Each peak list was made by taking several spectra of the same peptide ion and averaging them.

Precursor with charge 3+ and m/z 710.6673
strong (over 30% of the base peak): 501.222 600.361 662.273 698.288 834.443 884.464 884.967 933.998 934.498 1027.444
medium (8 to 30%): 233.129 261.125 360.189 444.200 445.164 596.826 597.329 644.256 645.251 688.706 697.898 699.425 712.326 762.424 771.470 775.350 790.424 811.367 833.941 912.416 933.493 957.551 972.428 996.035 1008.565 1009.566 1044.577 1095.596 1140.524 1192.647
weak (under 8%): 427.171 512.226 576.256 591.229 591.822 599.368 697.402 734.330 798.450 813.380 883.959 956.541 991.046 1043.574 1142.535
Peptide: QAFDEAISQLDTLGEDSYK
Chance of being right: 0.99
Explained intensity: 28%
Backbone bonds with an ion: 9 of 18
Fragment assignments: y6 = 698.288, y9 = 1027.444, b6 = 662.273, b7 = 775.350, y7 = 811.367, y8 = 912.416, b4-NH3 = 445.164, y10 = 1140.524, b6-H2O = 644.256, b9-H2O = 972.428, b6-NH3 = 645.251, internal SQLD = 444.200, b5 = 591.229, y4 = 512.226

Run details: The origin of the sample is Zea mays. Note that fragmentation was by CID.